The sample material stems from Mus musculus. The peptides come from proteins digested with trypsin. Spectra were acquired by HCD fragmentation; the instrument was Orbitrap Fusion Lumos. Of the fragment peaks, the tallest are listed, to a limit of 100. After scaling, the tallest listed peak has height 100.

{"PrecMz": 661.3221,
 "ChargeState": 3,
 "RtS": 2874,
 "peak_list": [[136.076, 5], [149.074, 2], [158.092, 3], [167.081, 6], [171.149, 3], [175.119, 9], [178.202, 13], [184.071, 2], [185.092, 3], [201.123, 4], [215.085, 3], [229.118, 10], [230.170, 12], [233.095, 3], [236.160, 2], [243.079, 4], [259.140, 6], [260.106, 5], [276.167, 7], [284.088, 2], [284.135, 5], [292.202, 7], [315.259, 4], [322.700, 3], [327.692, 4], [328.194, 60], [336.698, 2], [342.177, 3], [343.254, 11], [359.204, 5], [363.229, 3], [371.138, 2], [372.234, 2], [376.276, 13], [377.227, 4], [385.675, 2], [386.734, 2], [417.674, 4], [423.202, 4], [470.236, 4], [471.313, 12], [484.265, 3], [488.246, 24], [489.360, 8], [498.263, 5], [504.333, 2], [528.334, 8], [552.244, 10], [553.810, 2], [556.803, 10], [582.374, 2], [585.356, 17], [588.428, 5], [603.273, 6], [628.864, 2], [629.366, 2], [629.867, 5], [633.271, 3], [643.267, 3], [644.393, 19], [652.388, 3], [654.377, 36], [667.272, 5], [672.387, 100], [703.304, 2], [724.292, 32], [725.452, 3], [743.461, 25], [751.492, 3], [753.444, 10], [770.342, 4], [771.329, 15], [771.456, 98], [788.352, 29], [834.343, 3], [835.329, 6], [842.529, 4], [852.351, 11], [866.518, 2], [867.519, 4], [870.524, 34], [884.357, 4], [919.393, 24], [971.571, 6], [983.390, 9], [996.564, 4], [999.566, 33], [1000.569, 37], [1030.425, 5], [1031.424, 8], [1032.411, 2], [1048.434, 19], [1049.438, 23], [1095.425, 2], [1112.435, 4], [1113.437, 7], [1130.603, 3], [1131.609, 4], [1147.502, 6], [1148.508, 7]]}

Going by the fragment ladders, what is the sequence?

For the precursor at m/z 661.3221 in charge state 3+, the neutral mass is 1980.944 Da.

Beginning at water plus a proton (19.018), read the y ions from the C-terminus:
y1 175.119: +156.101 = R
y2 276.167: +101.048 = T
y3 423.202: +147.035 = M(+15.99)
y4 552.244: +129.042 = E
y5 667.272: +115.028 = D
y6 724.292: +57.020 = G
y7 852.351: +128.059 = Q
y8 983.390: +131.039 = M
y9 1112.435: +129.045 = E
From the end of the y ladder to the whole peptide (MH+): 869.52 = an unresolved gap

b ladder, starting at 1.007 for a proton, read from the N-terminus:
b1 343.254: +342.247 = L/I with the terminal +229.16
b2 471.313: +128.059 = Q
b3 528.334: +57.021 = G
b4 585.356: +57.022 = G
b5 672.387: +87.031 = S
b6 771.456: +99.069 = V
b7 870.524: +99.068 = V
b8 999.566: +129.042 = E
b9 1130.603: +131.037 = M

It matches [TMT6plex]-IQGGSVVEMQGDEM[Oxidation]TR, which is 1980.945 Da by calculation. The ladders do not distinguish L from I.

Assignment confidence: confident, 99%
Peak annotations: b5 (672.387) | b6 (771.456) | b8 iso1 (1000.569) | b5-H2O (654.377) | b7 (870.524) | b8 (999.566) | y6 (724.292) | y7-CH4SO (788.352) | a6 (743.461) | y4-CH4SO (488.246) | y8-CH4SO (919.393) | y9-CH4SO iso1 (1049.438) | a5 (644.393) | y9-CH4SO (1048.434) | b4 (585.356) | whole tag (230.170) | b2 (471.313) | b1 (343.254) | y7 (852.351) | y4 (552.244) | b6-H2O (753.444) | int. VE (229.118) | y1 (175.119) | y8 (983.390) | b3 (528.334) | y10-CH4SO iso1 (1148.508) | y2 (276.167) | a8 (971.571) | y5-CH4SO (603.273) | y10-CH4SO (1147.502) | y7-NH3 (835.329) | y2-NH3 (259.140) | y5 (667.272) | y3-CH4SO (359.204) | int. MQ (260.106) | y3 (423.202) | a1 (315.259) | y7-H2O^2+ (417.674) | y9 (1112.435) | int. VE-CO (201.123) | a7 (842.529) | y1-NH3 (158.092) | b9 (1130.603) | y7-H2O (834.343)